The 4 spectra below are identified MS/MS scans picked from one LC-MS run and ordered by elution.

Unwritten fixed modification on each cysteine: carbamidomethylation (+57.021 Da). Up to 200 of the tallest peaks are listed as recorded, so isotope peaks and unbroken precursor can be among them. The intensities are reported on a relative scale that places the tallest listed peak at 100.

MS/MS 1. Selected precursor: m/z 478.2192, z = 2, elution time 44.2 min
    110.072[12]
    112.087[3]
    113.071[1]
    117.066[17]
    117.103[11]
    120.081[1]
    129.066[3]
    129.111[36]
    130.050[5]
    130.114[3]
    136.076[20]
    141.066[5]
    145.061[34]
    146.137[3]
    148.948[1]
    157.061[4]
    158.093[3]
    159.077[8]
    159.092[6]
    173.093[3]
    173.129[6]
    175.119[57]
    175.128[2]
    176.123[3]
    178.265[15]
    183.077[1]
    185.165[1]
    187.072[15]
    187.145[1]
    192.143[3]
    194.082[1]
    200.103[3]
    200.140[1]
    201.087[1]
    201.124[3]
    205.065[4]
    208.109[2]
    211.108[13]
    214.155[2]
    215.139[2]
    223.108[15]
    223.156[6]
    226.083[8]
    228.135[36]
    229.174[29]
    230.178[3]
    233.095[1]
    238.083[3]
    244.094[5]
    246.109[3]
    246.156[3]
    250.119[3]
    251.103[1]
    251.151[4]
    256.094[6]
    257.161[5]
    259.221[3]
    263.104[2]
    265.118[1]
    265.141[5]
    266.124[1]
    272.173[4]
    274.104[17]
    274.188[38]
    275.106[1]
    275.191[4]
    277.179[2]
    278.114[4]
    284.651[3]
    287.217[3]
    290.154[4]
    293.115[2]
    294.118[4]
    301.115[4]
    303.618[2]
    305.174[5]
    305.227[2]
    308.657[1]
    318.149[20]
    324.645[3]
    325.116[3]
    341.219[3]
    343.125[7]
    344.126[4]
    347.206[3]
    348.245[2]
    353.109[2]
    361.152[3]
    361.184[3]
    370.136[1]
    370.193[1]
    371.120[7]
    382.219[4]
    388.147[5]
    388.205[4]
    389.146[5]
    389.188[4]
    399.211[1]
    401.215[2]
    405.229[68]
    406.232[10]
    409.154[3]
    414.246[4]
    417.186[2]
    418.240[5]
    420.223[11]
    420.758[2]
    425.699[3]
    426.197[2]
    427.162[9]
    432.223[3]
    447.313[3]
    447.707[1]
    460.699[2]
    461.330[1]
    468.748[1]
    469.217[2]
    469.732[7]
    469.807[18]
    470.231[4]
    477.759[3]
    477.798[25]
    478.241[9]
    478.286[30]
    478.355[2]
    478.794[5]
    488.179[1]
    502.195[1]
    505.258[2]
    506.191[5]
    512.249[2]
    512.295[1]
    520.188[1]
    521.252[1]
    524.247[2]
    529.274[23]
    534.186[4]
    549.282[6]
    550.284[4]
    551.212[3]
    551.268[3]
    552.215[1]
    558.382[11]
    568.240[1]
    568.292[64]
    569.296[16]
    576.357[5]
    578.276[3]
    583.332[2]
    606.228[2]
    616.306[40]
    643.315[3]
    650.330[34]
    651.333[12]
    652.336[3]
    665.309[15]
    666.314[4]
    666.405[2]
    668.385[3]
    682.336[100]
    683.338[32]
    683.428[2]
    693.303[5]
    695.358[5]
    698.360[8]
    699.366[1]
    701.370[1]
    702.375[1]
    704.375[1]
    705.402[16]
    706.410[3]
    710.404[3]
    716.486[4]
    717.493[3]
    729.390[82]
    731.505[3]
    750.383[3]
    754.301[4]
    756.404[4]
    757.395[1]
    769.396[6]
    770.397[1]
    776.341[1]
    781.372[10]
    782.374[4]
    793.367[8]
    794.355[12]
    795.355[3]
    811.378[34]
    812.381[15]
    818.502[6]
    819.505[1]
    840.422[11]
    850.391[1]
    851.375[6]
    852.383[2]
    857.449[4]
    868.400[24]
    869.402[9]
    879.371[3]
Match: SGENYMVR 99%
Modified residues: none; Error: +1.0 ppm; Matched intensity: 45%
Marked peaks: 175.119 (y1), 274.188 (y2), 405.229 (y3), 568.292 (y4), 284.651 (y4 2+), 682.336 (y5), 811.378 (y6), 868.400 (y7), 145.061 (b2), 274.104 (b3), 388.147 (b4), 551.212 (b5), 158.093 (y1-NH3), 257.161 (y2-NH3), 388.205 (y3-NH3), 550.284 (y4-H2O), 551.268 (y4-NH3), 665.309 (y5-NH3), 793.367 (y6-H2O), 794.355 (y6-NH3), 850.391 (y7-H2O), 851.375 (y7-NH3), 425.699 (y7-H2O 2+), 256.094 (b3-H2O), 370.136 (b4-H2O), 371.120 (b4-NH3), 534.186 (b5-NH3), 117.066 (a2), 246.109 (a3), 469.217 (prec-H2O 2+), 159.077 (int GE-CO), 187.072 (int GE), 226.083 (int EN-H2O), 244.094 (int EN), 250.119 (int NY-CO), 278.114 (int NY), 301.115 (int GEN), 409.154 (int NYM), 112.087 (immonium R-NH3), 136.076 (immonium Y), 176.123 (y1 13C), 275.106 (b3 13C), 275.191 (y2 13C), 406.232 (y3 13C), 426.197 (y7-H2O 2+ 13C), 552.215 (b5 13C), 569.296 (y4 13C), 666.314 (y5-NH3 13C), 683.338 (y5 13C), 795.355 (y6-NH3 13C), 812.381 (y6 13C), 852.383 (y7-NH3 13C), 869.402 (y7 13C)

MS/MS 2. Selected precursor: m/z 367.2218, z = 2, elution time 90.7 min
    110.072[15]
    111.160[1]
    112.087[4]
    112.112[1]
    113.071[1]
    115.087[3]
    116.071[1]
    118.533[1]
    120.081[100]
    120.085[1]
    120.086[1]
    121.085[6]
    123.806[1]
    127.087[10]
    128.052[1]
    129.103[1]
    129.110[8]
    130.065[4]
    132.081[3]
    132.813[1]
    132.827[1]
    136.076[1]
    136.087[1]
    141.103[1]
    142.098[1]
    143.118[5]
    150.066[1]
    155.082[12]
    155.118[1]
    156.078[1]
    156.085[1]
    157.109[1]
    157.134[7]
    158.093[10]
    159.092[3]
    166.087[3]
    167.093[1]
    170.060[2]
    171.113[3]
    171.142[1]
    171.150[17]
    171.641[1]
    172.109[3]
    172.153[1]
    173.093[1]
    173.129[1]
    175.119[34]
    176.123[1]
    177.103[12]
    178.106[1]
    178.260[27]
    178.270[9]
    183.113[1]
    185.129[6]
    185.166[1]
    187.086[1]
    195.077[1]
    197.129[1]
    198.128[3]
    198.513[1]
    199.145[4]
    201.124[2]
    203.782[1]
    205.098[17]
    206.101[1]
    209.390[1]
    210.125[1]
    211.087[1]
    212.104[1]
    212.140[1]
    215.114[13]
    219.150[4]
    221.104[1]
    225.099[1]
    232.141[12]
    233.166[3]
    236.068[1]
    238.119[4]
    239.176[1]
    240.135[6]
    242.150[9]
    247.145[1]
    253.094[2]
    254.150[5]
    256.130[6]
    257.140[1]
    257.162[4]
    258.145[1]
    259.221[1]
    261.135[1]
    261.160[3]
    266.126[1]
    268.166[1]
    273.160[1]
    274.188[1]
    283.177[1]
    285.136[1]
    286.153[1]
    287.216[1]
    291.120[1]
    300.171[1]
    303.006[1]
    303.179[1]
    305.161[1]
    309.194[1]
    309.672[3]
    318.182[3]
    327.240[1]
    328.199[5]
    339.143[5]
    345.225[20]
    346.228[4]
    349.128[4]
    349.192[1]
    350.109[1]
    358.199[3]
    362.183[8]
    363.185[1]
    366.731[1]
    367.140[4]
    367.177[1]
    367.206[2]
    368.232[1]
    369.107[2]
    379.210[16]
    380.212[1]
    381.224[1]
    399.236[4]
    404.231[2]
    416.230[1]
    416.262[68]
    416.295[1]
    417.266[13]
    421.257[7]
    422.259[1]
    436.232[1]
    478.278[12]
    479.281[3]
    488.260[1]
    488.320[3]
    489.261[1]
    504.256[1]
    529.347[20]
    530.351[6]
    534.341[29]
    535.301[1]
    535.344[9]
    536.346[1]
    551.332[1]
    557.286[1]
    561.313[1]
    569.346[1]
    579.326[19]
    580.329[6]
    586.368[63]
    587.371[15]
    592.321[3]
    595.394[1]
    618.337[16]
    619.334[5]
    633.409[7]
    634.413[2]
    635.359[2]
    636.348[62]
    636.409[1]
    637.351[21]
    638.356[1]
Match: FGIALGR 99%
Modified residues: none; Error: +1.1 ppm; Matched intensity: 48%
Marked peaks: 175.119 (y1), 232.141 (y2), 345.225 (y3), 416.262 (y4), 529.347 (y5), 586.368 (y6), 205.098 (b2), 318.182 (b3), 157.109 (y1-H2O), 158.093 (y1-NH3), 215.114 (y2-NH3), 328.199 (y3-NH3), 399.236 (y4-NH3), 569.346 (y6-NH3), 187.086 (b2-H2O), 300.171 (b3-H2O), 177.103 (a2), 143.118 (int GI-CO), 157.134 (int IA-CO), 171.113 (int GI), 185.129 (int IA), 242.150 (int GIA), 112.087 (immonium R-NH3), 120.081 (immonium F), 121.085 (immonium F 13C), 176.123 (y1 13C), 178.106 (a2 13C), 206.101 (b2 13C), 346.228 (y3 13C), 417.266 (y4 13C), 530.351 (y5 13C), 587.371 (y6 13C)

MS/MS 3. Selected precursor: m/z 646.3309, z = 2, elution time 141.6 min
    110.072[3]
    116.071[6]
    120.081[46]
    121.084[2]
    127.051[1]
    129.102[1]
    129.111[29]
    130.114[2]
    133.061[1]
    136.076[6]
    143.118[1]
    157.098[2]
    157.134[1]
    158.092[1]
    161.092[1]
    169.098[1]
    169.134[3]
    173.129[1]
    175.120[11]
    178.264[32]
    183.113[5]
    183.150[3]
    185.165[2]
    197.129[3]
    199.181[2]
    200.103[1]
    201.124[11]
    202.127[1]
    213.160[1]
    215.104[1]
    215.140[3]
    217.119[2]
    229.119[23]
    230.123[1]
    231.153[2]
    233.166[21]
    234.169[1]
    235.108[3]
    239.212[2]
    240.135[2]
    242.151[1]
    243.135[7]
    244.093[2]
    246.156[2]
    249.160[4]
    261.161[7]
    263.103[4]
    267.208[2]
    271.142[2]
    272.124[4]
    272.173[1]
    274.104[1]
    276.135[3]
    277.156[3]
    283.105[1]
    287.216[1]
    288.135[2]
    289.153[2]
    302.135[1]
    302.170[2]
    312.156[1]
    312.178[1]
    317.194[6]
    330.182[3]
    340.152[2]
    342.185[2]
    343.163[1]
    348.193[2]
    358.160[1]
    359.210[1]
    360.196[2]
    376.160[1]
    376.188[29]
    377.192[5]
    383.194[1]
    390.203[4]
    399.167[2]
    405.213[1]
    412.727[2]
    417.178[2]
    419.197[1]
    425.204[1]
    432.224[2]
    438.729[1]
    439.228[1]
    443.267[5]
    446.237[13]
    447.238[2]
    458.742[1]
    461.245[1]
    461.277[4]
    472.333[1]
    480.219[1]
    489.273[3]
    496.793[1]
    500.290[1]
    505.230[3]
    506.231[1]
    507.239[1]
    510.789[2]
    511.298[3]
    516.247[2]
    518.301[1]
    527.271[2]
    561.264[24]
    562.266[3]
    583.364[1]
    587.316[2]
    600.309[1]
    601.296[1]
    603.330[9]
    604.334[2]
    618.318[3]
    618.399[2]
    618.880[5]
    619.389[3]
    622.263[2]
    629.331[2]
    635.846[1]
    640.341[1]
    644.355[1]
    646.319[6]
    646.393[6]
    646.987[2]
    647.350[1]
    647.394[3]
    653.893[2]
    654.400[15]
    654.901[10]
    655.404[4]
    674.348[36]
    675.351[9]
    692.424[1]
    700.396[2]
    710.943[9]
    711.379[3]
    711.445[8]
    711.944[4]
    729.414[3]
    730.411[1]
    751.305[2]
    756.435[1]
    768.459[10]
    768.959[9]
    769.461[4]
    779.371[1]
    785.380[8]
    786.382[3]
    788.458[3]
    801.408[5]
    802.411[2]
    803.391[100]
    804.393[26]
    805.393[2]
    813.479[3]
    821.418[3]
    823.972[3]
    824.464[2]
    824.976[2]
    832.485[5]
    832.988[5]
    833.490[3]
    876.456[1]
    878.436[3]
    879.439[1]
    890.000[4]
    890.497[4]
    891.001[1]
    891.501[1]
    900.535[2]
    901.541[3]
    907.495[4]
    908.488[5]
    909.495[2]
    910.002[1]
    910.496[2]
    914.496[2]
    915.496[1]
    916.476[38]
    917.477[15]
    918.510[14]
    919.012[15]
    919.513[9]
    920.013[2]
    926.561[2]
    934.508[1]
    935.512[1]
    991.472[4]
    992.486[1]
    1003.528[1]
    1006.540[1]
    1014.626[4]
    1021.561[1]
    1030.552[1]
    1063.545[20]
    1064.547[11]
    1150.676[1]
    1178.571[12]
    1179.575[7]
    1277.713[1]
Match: LDFIELDEAAR 99%
Modified residues: none; Error: +1.3 ppm; Matched intensity: 54%
Marked peaks: 175.120 (y1), 246.156 (y2), 317.194 (y3), 446.237 (y4), 561.264 (y5), 674.348 (y6), 803.391 (y7), 916.476 (y8), 458.742 (y8 2+), 1063.545 (y9), 1178.571 (y10), 229.119 (b2), 376.188 (b3), 489.273 (b4), 618.318 (b5), 158.092 (y1-NH3), 785.380 (y7-H2O), 600.309 (b5-H2O), 201.124 (a2), 348.193 (a3), 461.277 (a4), 215.140 (int IE-CO), 233.166 (int FI-CO), 235.108 (int DF-CO), 243.135 (int IE), 261.161 (int FI), 263.103 (int DF), 272.124 (int EAA), 340.152 (int ELD-H2O), 358.160 (int ELD), 390.203 (int FIE), 505.230 (int DFIE), 120.081 (immonium F), 121.084 (immonium F 13C), 202.127 (a2 13C), 230.123 (b2 13C), 234.169 (int FI-CO 13C), 377.192 (b3 13C), 447.238 (y4 13C), 506.231 (int DFIE 13C), 562.266 (y5 13C), 675.351 (y6 13C), 786.382 (y7-H2O 13C), 804.393 (y7 13C), 805.393 (y7 13C2), 917.477 (y8 13C), 1064.547 (y9 13C), 1179.575 (y10 13C)

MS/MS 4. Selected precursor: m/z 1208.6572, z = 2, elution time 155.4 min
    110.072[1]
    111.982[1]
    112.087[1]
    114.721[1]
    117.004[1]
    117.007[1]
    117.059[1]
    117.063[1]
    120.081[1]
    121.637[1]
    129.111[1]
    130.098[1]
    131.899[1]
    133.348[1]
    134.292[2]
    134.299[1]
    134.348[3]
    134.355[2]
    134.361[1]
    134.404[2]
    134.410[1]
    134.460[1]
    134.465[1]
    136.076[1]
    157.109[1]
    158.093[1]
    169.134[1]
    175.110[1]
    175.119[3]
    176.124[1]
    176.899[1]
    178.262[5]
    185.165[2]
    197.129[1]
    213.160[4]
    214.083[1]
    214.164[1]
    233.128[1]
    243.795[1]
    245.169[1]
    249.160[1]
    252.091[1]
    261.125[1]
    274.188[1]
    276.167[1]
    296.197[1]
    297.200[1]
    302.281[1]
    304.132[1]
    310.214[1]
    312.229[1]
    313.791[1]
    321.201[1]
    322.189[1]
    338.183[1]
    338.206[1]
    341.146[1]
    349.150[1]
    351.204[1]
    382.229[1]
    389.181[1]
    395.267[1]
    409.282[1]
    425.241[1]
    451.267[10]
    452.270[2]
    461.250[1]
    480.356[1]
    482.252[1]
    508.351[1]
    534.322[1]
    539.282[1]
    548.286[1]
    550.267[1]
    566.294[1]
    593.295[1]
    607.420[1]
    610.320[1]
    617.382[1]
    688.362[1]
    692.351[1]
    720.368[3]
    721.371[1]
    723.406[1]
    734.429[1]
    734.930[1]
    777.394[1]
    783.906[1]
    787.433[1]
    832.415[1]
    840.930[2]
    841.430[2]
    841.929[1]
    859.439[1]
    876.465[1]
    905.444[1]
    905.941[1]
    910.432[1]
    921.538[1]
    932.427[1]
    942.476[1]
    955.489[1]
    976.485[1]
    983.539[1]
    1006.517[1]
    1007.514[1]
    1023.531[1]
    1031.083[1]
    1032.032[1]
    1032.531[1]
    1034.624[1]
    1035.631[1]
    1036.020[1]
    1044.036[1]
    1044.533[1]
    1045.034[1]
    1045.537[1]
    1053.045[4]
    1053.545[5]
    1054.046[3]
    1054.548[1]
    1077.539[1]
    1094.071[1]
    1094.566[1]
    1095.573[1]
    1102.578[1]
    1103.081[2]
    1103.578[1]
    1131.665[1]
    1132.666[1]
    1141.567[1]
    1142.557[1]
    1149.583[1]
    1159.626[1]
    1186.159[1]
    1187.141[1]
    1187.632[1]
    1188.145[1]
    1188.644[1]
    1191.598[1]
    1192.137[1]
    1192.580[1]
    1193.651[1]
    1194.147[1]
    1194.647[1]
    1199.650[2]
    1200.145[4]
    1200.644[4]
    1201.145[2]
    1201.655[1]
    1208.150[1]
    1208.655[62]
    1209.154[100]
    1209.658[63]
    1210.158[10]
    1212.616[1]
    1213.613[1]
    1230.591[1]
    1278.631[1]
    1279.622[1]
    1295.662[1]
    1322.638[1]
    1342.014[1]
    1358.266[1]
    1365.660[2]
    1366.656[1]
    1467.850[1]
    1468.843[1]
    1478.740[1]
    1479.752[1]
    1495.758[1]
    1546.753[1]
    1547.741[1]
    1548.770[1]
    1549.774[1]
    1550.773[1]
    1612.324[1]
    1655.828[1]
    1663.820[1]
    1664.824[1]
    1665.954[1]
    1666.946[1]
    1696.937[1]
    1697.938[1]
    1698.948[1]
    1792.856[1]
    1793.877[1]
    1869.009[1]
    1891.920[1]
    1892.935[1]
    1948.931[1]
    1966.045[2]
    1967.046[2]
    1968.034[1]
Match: VIVPVVENAISSNAFRPGDIYR 99%
Modified residues: none; Error: +3.6 ppm; Matched intensity: 89%
Marked peaks: 175.119 (y1), 338.183 (y2), 451.267 (y3), 566.294 (y4), 720.368 (y6), 876.465 (y7), 1023.531 (y8), 1094.566 (y9), 1295.662 (y11), 1495.758 (y13), 783.906 (y14 2+), 840.930 (y15 2+), 905.444 (y16 2+), 1053.045 (y19 2+), 1102.578 (y20 2+), 213.160 (b2), 312.229 (b3), 409.282 (b4), 508.351 (b5), 607.420 (b6), 921.538 (b9), 1034.624 (b10), 1696.937 (b16), 1966.045 (b19), 157.109 (y1-H2O), 158.093 (y1-NH3), 548.286 (y4-H2O), 859.439 (y7-NH3), 1006.517 (y8-NH3), 1191.598 (y10-NH3), 1278.631 (y11-NH3), 1365.660 (y12-NH3), 1478.740 (y13-NH3), 1663.820 (y15-NH3), 832.415 (y15-NH3 2+), 1792.856 (y16-NH3), 1891.920 (y17-NH3), 1044.036 (y19-H2O 2+), 1044.533 (y19-NH3 2+), 1094.071 (y20-NH3 2+), 185.165 (a2), 480.356 (a5), 1199.650 (prec-H2O 2+), 1200.145 (prec-NH3 2+), 1208.655 (prec 2+), 169.134 (int VP-CO), 197.129 (int VP), 296.197 (int VPV), 310.214 (int IVP), 395.267 (int VPVV), 425.241 (int PVVE), 539.282 (int PVVEN), 610.320 (int PVVENA), 112.087 (immonium R-NH3), 120.081 (immonium F), 136.076 (immonium Y), 176.124 (y1 13C), 214.164 (b2 13C), 297.200 (int VPV 13C), 452.270 (y3 13C), 721.371 (y6 13C), 841.430 (y15 2+ 13C), 841.929 (y15 2+ 13C2), 905.941 (y16 2+ 13C), 1007.514 (y8-NH3 13C), 1035.631 (b10 13C), 1045.034 (y19-NH3 2+ 13C), 1045.537 (y19-NH3 2+ 13C2), 1053.545 (y19 2+ 13C), 1054.046 (y19 2+ 13C2), 1054.548 (y19 2+ 13C3), 1095.573 (y9 13C), 1103.081 (y20 2+ 13C), 1103.578 (y20 2+ 13C2), 1200.644 (prec-NH3 2+ 13C), 1201.145 (prec-NH3 2+ 13C2), 1201.655 (prec-NH3 2+ 13C3), 1209.154 (prec 2+ 13C), 1209.658 (prec 2+ 13C2), 1210.158 (prec 2+ 13C3), 1366.656 (y12-NH3 13C), 1479.752 (y13-NH3 13C), 1664.824 (y15-NH3 13C), 1697.938 (b16 13C), 1698.948 (b16 13C2), 1892.935 (y17-NH3 13C), 1967.046 (b19 13C), 1968.034 (b19 13C2)

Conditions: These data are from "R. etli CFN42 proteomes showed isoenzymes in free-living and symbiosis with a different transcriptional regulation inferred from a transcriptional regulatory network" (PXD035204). Sample organism: Rhizobium etli CFN 42. Comparative proteomics of Rhizobium etli CFN42 grown free-living for 6 h in ammonium-succinate minimal medium versus bacteroids isolated from Phaseolus vulgaris nodules at 18 days post-inoculation. Protein profiles were used to identify condition-specific isoenzymes and to infer transcriptional regulatory networks for each state. Conditions of this sample: strain: CFN42; material: free-living cells; setting: free-living culture; time: 6 h growth; medium: minimal medium with ammonium chloride and succinate. Digestion: trypsin. Instrument and fragmentation method: LTQ, HCD.